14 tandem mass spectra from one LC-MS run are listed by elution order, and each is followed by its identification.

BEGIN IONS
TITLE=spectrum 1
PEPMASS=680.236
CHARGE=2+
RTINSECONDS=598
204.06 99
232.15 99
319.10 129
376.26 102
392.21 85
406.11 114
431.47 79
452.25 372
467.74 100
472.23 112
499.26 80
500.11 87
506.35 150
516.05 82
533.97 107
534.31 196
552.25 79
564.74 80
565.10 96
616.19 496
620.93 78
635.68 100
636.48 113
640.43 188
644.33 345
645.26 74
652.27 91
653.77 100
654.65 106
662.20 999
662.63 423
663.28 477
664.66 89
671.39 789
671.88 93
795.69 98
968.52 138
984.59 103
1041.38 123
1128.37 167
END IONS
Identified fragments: 392.21 y3, 1041.38 y9, 564.74 y10^2, 319.10 b3, 376.26 b4, 204.06 a2, 232.15 b2 or y2, 1128.37 b10 or y10, 671.39 prec-H2O^2
Best candidate: C(cam)ASGTDC(cam)TDC(cam)GR
Confidence: fairly confident
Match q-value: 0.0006; Neutral mass: 1358.457 Da

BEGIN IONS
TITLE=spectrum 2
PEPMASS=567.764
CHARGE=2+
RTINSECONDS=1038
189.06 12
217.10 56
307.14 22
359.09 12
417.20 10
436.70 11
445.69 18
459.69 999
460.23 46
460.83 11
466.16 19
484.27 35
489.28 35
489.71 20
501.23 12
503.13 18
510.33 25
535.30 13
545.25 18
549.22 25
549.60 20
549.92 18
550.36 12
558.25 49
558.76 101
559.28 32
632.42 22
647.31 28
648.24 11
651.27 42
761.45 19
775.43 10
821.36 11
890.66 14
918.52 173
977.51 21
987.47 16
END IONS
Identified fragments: 632.42 y5, 510.33 y8^2, 217.10 a2, 558.76 prec-H2O^2
Best candidate: DEEESKLER
Confidence: fairly confident
Could also be: SEPGLSNSSEK (doubtful)
The fragments do not clearly separate these candidates.
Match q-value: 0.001; Neutral mass: 1133.513 Da

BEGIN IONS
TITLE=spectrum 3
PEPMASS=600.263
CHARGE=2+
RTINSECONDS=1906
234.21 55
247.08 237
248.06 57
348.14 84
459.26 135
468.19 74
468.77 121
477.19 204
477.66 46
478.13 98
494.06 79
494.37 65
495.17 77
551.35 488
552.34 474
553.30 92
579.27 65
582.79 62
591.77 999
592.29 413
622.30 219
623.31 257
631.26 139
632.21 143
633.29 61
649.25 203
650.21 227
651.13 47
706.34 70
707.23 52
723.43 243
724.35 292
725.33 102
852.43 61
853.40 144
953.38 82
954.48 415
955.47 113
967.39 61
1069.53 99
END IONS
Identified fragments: 234.21 y2, 494.37 y4, 551.35 y5, 622.30 y6, 723.43 y7, 852.43 y8, 953.38 y9, 247.08 b2, 348.14 b3, 477.19 b4, 649.25 b6, 459.26 b4-H2O, 631.26 b6-H2O
Best candidate: MDTETAGPYSK
Confidence: confident
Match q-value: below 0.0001; Neutral mass: 1198.511 Da

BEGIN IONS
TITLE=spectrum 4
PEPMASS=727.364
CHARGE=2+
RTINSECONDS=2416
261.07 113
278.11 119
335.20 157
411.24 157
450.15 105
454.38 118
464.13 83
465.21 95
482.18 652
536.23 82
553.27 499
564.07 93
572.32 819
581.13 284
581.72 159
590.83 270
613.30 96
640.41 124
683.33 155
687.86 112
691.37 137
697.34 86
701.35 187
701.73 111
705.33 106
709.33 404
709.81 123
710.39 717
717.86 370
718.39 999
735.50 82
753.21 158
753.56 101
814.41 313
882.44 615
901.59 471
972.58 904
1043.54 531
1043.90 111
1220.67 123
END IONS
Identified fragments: 572.32 y6, 701.35 y7, 814.41 y8, 901.59 y9, 972.58 y10, 1043.54 y11, 590.83 y12^2, 411.24 b4, 482.18 b5, 553.27 b6, 640.41 b7, 882.44 b9, 1220.67 b13, 683.33 y7-H2O, 464.13 b5-H2O, 465.21 b5-NH3, 536.23 b6-NH3, 718.39 prec-H2O^2
Best candidate: GTDHAASLEPAGLSK
Confidence: confident
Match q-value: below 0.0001; Neutral mass: 1452.713 Da

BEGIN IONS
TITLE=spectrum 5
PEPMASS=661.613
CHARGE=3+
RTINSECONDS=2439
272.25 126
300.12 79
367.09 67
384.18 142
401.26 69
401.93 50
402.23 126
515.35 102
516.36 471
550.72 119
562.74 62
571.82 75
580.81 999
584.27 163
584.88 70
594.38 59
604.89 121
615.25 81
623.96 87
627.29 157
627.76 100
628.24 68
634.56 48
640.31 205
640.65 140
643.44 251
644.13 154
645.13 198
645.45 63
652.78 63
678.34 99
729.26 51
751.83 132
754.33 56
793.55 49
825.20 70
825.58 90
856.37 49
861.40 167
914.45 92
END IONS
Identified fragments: 272.25 y2, 594.38 y5, 754.33 y6, 914.45 y7, 584.27 y10^2, 627.76 y11^2, 678.34 y12^2, 751.83 y13^2, 825.58 y14^2, 550.72 y14^3, 729.26 b6, 615.25 b11^2, 856.37 b15^2
Best candidate: LGYM(ox)M(ox)TSPGVC(cam)C(cam)GQHPR
Confidence: fairly confident
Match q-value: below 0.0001; Neutral mass: 1981.817 Da

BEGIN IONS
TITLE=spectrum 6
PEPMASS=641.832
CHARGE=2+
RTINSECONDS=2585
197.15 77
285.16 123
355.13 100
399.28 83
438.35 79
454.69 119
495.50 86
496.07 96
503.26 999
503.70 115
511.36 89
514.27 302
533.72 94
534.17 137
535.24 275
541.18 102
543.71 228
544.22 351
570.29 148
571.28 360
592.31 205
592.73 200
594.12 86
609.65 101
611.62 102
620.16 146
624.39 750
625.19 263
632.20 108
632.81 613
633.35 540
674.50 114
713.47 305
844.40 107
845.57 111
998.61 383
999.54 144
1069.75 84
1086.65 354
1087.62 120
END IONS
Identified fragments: 674.50 y6, 998.61 y9, 1069.75 y10, 285.16 b3, 495.50 b5, 609.65 b6, 197.15 b2-NH3, 592.31 b6-NH3 or y11^2, 632.81 prec-H2O^2, 999.54 y9 M+1
Best candidate: VNAPLNPEETAK
Confidence: fairly confident
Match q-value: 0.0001; Neutral mass: 1281.649 Da

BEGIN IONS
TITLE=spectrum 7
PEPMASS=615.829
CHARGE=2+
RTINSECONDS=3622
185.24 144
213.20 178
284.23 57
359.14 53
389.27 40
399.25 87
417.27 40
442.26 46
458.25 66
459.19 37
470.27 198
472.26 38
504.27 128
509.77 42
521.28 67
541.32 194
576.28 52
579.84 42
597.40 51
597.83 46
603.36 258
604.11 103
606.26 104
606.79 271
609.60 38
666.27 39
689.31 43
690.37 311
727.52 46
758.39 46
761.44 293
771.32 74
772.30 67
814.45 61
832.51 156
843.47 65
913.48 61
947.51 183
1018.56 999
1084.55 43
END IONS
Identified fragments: 389.27 y3, 504.27 y4, 603.36 y5, 690.37 y6, 761.44 y7, 832.51 y8, 947.51 y9, 1018.56 y10, 509.77 y10^2, 213.20 b2, 284.23 b3, 399.25 b4, 470.27 b5, 541.32 b6, 727.52 b8, 1084.55 b11, 185.24 a2, 442.26 a5, 606.79 prec-H2O^2
Best candidate: LVADAASVDLEK
Confidence: confident
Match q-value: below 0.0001; Neutral mass: 1229.643 Da

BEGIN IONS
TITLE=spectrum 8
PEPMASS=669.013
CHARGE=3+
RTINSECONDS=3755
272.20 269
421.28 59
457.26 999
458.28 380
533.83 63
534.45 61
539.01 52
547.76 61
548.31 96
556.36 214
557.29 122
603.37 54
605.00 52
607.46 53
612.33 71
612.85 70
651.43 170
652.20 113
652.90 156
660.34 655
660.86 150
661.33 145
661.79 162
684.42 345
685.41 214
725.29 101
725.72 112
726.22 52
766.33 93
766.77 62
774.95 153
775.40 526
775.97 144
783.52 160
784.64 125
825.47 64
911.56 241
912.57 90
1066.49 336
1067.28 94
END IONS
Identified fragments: 457.26 y4, 556.36 y5, 684.42 y6, 783.52 y7, 911.56 y8, 547.76 b12^2, 661.79 b14^2, 725.72 b15^2, 775.40 b16^2, 272.20 y2-NH3, 539.01 b12-H2O^2, 458.28 y4 M+1, 912.57 y8 M+1
Best candidate: FHVGGPQGSGAVQVQVPANR
Confidence: fairly confident
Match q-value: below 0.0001; Neutral mass: 2004.017 Da

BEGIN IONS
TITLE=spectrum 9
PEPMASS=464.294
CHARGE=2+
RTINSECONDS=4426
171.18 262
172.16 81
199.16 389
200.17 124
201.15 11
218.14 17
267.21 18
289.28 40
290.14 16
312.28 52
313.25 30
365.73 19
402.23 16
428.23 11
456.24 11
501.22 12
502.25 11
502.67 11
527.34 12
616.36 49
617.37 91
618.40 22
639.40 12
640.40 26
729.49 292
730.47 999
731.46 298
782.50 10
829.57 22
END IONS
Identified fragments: 218.14 y2, 289.28 y3, 616.36 y6, 729.49 y7, 199.16 b2, 312.28 b3, 639.40 b6, 171.18 a2
Best candidate: VVLDVLAAK
Confidence: confident
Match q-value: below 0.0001; Neutral mass: 926.573 Da

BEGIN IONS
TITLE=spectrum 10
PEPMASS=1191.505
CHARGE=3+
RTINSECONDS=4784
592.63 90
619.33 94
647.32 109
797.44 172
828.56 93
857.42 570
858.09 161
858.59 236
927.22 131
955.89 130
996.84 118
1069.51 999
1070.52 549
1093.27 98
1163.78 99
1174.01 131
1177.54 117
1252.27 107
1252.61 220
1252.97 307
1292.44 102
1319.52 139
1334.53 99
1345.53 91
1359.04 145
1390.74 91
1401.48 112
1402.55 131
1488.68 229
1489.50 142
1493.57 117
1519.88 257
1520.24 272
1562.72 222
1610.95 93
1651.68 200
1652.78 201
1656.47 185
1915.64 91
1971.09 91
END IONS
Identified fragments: 647.32 y5, 857.42 y7, 1069.51 y9, 1401.48 y12, 1488.68 y13, 1651.68 y14, 1519.88 y26^2, 1656.47 y28^2, 1319.52 b11, 1562.72 b13, 1252.97 b21^2, 1359.04 b23^2, 1070.52 y9 M+1, 1489.50 y13 M+1, 1652.78 y14 M+1
Best candidate: TC(cam)C(cam)IPGYHC(cam)AVKDPVYYSGC(cam)DPDPIC(cam)TNPR
Confidence: fairly confident
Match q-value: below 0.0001; Neutral mass: 3571.493 Da

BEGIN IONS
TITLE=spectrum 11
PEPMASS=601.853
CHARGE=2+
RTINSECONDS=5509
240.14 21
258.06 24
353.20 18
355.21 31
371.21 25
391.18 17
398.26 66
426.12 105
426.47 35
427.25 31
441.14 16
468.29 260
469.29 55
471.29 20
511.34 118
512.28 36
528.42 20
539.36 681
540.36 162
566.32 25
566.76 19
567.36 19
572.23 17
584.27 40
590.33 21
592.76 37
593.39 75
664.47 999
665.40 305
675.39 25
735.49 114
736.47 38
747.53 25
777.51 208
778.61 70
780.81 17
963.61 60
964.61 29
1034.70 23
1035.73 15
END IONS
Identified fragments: 371.21 y3, 468.29 y4, 664.47 y6, 777.51 y7, 963.61 y8, 1034.70 y9, 566.32 y10^2, 240.14 b3, 426.12 b4, 539.36 b5, 735.49 b7, 398.26 a4, 511.34 a5, 469.29 y4 M+1, 540.36 b5 M+1, 665.40 y6 M+1, 736.47 b7 M+1, 778.61 y7 M+1, 964.61 y8 M+1, 1035.73 y9 M+1
Best candidate: APAWLPVPPVR
Confidence: confident
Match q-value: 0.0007; Neutral mass: 1201.691 Da

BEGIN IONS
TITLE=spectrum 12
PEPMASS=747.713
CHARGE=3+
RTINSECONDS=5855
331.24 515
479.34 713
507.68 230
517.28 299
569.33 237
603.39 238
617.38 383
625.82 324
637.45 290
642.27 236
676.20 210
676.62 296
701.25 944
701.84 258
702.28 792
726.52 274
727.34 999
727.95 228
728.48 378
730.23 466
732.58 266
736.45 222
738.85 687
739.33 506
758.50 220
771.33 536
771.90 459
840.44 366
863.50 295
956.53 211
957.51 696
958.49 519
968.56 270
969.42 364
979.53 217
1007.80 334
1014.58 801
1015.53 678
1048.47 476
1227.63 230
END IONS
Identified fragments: 331.24 y3, 957.51 y9, 479.34 y9^2, 1014.58 y10, 507.68 y10^2, 637.45 y12^2, 701.25 y13^2, 517.28 b5, 727.34 b7, 840.44 b8, 968.56 b9, 1227.63 b11, 1048.47 b20^2, 958.49 y9 M+1
Best candidate: AAVDC(cam)PILQC(cam)VGPSSINQAIK
Confidence: fairly confident
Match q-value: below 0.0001; Neutral mass: 2240.117 Da

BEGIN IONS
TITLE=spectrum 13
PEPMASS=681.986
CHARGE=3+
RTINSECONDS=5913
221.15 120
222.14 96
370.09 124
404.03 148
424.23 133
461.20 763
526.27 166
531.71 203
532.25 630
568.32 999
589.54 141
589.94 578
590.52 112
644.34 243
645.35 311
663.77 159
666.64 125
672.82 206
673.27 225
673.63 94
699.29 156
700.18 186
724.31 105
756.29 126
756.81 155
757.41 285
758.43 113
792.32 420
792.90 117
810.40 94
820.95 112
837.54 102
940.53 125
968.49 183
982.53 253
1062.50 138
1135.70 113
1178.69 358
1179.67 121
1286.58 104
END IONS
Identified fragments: 461.20 y5, 532.25 y6, 645.35 y7, 758.43 y8, 757.41 b8, 1286.58 b12, 700.18 b13^2, 756.81 b14^2, 792.32 b15^2, 820.95 b16^2
Best candidate: AYGGEHAALWDDLLAGGGDR
Confidence: fairly confident
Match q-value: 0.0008; Neutral mass: 2042.936 Da

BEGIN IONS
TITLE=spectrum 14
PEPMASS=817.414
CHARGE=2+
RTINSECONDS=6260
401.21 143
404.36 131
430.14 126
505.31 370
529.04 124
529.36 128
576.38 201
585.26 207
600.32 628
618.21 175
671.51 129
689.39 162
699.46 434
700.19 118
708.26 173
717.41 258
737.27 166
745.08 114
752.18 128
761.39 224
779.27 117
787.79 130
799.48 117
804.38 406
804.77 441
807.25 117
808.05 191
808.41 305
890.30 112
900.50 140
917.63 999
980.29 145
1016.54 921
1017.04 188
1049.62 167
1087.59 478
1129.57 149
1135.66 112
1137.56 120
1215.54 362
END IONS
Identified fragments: 404.36 y3, 505.31 y4, 576.38 y5, 689.39 y6, 804.77 y7, 917.63 y8, 1016.54 y9, 1087.59 y10, 1215.54 y11, 618.21 b6, 717.41 b7, 1129.57 b11, 900.50 y8-NH3, 401.21 b4-H2O, 529.36 b5-H2O, 600.32 b6-H2O, 699.46 b7-H2O, 700.19 b7-NH3, 808.41 prec-H2O^2
Best candidate: EAAM(ox)QAVIDLATWAK
Confidence: confident
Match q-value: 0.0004; Neutral mass: 1632.813 Da

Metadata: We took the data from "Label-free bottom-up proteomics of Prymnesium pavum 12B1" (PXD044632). The analysed material came from Prymnesium parvum. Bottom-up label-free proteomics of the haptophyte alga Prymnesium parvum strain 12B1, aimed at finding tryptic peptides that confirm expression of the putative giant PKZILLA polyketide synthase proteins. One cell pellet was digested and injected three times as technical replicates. The sample: strain: 12B1; material: lyophilized cell pellet; extract: tryptic peptides (urea/SDS lysate). Proteins were proteolysed with trypsin. Data were collected with CID fragmentation on Orbitrap Fusion. Fragment m/z values are accurate only to about 0.5.